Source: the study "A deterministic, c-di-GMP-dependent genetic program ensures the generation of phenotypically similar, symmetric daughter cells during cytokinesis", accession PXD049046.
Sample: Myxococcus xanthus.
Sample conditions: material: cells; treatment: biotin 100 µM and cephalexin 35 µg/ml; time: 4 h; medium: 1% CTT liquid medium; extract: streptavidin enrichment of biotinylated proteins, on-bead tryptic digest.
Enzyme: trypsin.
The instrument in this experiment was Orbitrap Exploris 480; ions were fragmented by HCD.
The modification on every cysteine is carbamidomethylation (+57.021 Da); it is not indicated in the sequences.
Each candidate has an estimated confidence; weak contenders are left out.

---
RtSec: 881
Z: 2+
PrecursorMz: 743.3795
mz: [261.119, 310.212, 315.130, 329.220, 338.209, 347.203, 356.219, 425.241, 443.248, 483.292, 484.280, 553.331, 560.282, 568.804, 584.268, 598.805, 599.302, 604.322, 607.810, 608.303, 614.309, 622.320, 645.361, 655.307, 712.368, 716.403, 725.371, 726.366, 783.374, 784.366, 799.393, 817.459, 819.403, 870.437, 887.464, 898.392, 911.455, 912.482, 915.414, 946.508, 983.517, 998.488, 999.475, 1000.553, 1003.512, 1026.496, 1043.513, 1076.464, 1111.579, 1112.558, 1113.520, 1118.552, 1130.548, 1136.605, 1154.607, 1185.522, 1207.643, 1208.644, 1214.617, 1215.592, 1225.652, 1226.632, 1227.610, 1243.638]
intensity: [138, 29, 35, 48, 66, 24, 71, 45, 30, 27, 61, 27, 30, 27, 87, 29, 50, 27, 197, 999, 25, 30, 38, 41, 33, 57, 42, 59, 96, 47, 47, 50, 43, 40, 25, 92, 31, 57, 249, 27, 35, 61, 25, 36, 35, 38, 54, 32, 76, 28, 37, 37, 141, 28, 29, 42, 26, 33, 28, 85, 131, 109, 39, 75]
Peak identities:
261.119 y2 +QN
915.414 y9
1043.513 y10 +K
1130.548 y11 +S
1243.638 y12 +L
622.320 y12(2+)
356.219 b3 +EIL
443.248 b4 +S
1154.607 b11
1225.652 b12 +A
315.130 y3-NH3
898.392 y9-NH3
1026.496 y10-NH3
1113.520 y11-NH3
338.209 b3-H2O
425.241 b4-H2O
553.331 b5-H2O
1136.605 b11-H2O
568.804 b11-H2O(2+)
1207.643 b12-H2O
604.322 b12-H2O(2+)
329.220 internal-LSK
584.268 internal-PGLSND
1208.644 b12-H2O+i
Top hit: EILSKPGLSNDAQN
Confidence: 90%
Chemical formula: C62H104N18O24
Precursor error: -1.8 ppm
Bond coverage: 6 of 13
Specificity: one end was not made by the enzyme
Order not fixed by the main ion series: E1-I2, P6-D11, Q13-N14